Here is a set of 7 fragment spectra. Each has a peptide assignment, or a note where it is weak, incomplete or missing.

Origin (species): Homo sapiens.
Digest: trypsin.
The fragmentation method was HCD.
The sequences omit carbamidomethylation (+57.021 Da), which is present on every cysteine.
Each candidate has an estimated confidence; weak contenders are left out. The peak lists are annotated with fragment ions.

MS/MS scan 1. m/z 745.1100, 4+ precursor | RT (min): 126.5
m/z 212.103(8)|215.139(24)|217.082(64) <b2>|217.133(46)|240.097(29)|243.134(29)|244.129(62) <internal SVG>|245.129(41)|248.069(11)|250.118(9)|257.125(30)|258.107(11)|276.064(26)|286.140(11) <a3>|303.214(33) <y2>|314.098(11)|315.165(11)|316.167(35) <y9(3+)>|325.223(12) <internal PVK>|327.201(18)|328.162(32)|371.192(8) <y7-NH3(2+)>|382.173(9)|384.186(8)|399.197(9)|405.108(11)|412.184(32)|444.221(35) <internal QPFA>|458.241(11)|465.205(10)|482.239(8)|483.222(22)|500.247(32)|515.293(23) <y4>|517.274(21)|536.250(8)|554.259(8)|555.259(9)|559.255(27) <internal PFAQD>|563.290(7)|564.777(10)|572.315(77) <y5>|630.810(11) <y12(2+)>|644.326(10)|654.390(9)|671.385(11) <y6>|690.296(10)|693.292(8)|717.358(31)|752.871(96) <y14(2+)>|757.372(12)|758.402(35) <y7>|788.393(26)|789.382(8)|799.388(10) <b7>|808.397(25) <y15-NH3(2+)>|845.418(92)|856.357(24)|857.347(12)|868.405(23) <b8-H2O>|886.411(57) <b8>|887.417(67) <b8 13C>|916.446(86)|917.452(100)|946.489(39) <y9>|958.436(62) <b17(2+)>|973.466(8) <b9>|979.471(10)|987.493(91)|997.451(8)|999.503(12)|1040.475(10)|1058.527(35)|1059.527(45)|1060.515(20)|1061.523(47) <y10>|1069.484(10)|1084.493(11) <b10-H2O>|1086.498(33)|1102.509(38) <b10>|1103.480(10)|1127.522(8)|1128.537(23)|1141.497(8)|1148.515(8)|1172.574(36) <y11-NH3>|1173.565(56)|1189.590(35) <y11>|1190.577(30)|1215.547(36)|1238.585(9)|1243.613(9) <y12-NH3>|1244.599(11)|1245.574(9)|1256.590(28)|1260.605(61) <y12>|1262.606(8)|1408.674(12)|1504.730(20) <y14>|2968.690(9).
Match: SEPVKEESSELEQPFAQDTSSVGPDRK selected as M+1
Estimated probability: 90%
Matched intensity: 42% | Bond coverage: 15 of 26 | Observed mass: 2976.411 Da (M+1 peak) | Order not shown by the fragments: S1-E2, P3-E7, L11-Q13, P14-F15, T19-S20, P24-D25, R26-K27

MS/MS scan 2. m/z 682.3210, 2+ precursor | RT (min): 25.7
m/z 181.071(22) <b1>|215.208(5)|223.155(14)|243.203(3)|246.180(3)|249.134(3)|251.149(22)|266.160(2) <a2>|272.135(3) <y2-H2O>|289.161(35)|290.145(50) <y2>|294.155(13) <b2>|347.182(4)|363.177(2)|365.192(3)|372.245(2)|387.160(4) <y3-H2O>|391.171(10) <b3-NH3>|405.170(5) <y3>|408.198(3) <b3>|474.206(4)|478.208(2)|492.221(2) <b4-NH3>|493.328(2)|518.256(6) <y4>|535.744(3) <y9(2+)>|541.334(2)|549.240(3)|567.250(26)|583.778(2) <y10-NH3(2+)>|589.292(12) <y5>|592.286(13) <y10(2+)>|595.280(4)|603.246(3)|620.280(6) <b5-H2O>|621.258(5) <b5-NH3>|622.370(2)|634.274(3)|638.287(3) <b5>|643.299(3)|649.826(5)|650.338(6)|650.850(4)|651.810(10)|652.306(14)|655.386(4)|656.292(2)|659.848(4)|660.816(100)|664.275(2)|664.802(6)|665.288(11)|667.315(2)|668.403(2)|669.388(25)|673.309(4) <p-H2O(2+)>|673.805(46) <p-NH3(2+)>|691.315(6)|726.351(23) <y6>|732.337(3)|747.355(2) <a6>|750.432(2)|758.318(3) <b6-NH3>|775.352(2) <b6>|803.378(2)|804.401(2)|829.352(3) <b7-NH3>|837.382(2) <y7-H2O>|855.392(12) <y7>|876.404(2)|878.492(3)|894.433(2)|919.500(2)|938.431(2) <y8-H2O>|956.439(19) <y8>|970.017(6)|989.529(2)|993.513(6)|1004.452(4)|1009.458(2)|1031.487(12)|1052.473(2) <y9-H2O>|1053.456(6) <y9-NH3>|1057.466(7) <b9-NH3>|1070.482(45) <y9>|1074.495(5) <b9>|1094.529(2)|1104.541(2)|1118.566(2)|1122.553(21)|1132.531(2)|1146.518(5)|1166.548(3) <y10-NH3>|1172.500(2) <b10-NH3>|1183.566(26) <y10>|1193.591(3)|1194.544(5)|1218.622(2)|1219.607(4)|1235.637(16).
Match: [Carbamyl]-HLNTEHALDDR
Estimated probability: 99%
Matched intensity: 45% | Bond coverage: 9 of 10 | Observed mass: 1362.627 Da | Order not shown by the fragments: D10-R11

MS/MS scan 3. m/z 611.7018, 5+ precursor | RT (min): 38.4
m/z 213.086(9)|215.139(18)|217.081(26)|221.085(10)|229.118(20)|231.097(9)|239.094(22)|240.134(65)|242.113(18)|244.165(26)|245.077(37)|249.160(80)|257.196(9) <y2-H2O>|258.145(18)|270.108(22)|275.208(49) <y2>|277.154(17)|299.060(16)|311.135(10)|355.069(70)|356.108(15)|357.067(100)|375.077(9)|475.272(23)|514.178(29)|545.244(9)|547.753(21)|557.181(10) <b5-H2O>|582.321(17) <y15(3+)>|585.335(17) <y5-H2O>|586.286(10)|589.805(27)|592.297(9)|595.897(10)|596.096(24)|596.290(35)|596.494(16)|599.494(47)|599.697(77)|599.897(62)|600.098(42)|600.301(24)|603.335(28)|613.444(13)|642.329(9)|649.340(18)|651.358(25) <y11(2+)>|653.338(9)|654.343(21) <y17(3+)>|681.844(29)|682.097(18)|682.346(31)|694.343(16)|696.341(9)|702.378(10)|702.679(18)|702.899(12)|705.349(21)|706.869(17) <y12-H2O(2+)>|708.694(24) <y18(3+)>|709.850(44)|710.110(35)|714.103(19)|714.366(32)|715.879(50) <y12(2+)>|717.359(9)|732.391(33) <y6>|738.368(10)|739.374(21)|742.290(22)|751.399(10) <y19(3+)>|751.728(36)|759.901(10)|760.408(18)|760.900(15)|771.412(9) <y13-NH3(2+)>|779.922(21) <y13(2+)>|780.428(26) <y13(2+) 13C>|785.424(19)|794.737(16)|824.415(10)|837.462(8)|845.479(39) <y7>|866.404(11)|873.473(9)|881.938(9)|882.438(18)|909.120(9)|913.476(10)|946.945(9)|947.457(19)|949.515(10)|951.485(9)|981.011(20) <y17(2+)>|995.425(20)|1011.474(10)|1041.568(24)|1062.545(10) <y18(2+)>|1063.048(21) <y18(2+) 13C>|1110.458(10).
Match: [Carbamyl]-GTEDEVEKYSESVKEAQEKLEQAEKK
Estimated probability: 75%
Not ruled out: GTEDEVEK[Carbamyl]YSESVKEAQEKLEQAEKK (confidence 10%)
The fragments leave the site open.
Observed mass: 3053.473 Da

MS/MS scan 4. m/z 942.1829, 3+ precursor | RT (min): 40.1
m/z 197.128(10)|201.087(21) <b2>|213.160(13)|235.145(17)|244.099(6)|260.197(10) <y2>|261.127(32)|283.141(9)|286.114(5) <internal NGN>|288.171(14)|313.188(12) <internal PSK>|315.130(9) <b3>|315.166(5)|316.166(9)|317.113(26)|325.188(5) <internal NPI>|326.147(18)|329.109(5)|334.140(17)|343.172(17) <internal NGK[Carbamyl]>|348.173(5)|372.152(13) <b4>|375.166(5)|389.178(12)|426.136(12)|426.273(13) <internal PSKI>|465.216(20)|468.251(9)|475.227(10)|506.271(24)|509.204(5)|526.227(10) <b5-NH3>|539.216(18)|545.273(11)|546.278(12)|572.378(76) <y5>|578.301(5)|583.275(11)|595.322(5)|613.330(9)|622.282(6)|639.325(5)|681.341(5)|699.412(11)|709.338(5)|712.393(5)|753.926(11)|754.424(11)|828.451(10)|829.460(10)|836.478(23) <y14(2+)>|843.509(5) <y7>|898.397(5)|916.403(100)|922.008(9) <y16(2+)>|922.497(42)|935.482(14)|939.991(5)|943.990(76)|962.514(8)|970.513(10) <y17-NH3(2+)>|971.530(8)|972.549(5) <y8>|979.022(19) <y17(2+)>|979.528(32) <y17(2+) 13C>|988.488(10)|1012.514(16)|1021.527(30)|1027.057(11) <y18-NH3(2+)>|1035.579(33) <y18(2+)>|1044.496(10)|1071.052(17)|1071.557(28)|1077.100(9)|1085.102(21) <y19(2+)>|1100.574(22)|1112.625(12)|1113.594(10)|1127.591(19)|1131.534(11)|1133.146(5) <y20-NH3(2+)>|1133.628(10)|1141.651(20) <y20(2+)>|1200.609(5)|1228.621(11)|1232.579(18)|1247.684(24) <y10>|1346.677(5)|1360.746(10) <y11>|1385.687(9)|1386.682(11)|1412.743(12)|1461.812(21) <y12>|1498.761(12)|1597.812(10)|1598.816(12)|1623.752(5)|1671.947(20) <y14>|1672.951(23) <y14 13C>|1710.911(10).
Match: AENGK[Carbamyl]LVINGNPITIFQERDPSKIK
Estimated probability: 65%
Not ruled out: [Carbamyl]-AENGKLVINGNPITIFQERDPSKIK (confidence 30%)
The fragments leave the site open.
Observed mass: 2823.527 Da

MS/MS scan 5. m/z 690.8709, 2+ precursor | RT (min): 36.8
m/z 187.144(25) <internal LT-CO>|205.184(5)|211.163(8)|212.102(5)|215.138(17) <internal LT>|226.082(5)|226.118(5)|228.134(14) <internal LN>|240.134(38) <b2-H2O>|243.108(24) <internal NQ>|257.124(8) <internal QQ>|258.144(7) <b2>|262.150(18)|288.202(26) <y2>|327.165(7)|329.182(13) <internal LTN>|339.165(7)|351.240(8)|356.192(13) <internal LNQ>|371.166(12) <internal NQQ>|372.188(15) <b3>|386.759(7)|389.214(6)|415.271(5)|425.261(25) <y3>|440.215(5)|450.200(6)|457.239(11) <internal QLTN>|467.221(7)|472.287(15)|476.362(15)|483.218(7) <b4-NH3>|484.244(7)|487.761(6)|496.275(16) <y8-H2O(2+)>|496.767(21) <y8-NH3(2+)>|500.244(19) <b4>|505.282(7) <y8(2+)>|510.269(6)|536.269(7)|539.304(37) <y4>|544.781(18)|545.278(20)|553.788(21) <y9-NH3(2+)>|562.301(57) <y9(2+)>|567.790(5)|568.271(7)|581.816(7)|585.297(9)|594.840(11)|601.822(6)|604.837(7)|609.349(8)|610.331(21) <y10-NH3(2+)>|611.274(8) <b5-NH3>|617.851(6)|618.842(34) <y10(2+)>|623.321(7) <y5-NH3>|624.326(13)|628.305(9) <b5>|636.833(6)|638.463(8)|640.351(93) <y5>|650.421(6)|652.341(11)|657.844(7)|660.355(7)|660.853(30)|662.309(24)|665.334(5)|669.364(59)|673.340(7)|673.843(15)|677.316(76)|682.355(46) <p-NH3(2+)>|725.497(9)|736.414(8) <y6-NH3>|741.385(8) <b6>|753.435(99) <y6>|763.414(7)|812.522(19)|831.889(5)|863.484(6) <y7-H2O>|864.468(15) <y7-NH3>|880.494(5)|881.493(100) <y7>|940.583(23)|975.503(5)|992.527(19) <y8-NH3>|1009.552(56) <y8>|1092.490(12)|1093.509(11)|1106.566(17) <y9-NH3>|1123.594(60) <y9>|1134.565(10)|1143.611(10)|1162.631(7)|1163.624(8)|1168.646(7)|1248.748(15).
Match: [Carbamyl]-TLNQQLTNHIR
Estimated probability: 99%
Matched intensity: 60% | Bond coverage: 9 of 10 | Observed mass: 1379.727 Da | Order not shown by the fragments: I10-R11

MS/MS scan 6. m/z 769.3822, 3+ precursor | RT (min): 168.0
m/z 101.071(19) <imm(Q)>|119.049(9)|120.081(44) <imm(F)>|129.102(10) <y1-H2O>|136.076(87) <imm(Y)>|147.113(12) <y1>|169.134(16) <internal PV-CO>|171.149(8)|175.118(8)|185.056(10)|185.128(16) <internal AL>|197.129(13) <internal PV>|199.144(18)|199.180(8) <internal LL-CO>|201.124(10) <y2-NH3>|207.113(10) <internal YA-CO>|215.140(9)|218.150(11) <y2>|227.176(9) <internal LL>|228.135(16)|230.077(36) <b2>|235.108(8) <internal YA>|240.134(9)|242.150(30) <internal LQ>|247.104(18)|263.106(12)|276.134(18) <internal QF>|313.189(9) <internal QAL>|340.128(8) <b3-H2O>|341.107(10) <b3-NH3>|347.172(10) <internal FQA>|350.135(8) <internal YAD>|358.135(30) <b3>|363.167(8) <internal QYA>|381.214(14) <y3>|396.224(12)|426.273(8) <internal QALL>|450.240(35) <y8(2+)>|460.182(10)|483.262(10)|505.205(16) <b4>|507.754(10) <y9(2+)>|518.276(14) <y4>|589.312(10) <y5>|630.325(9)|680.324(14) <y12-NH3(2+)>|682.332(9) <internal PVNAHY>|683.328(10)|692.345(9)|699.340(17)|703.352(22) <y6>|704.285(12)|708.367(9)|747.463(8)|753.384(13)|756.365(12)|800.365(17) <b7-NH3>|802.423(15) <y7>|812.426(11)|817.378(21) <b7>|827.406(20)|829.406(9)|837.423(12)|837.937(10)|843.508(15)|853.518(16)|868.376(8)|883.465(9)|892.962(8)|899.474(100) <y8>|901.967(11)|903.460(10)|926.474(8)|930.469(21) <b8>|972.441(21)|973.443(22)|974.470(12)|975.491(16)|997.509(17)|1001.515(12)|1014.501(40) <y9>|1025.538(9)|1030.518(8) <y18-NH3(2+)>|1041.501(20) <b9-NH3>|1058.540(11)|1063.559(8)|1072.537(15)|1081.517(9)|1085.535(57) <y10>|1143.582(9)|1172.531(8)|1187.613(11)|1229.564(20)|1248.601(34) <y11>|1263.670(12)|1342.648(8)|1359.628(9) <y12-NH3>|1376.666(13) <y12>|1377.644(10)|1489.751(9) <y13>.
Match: NN[Deamidated]QFQALLQYADPVNAHYAK
Estimated probability: 50%
Not ruled out: N[Deamidated]NQFQALLQYADPVNAHYAK (confidence 45%)
The fragments leave the site open.
Observed mass: 2305.125 Da

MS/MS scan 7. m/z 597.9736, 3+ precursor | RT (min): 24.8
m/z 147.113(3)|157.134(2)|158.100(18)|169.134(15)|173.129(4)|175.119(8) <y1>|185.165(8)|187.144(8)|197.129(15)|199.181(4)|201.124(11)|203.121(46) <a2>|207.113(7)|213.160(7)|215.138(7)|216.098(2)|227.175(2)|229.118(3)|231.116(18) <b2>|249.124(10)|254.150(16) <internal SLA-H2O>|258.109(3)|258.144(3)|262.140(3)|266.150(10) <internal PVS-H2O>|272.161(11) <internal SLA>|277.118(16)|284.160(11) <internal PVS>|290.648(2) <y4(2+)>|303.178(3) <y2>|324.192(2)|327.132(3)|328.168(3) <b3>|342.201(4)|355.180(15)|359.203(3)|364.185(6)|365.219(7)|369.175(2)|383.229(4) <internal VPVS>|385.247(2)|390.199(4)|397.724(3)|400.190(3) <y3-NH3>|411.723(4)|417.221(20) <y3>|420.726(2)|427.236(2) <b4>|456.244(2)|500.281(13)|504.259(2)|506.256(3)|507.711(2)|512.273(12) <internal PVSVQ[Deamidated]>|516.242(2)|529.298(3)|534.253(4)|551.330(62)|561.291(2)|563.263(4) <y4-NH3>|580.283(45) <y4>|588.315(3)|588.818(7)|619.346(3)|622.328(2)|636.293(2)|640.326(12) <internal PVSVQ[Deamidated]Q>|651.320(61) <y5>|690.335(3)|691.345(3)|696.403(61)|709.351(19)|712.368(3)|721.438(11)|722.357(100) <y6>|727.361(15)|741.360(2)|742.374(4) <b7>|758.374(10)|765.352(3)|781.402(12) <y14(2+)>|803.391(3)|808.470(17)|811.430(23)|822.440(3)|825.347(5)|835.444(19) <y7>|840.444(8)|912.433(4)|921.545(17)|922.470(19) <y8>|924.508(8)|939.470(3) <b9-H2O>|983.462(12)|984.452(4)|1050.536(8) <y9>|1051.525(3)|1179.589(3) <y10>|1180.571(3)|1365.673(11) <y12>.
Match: MVPVSVQ[Deamidated]QSLAAYNQR
Estimated probability: 98%
Matched intensity: 46% | Bond coverage: 13 of 15 | Observed mass: 1790.899 Da | Order not shown by the fragments: M1-V2, S5-V6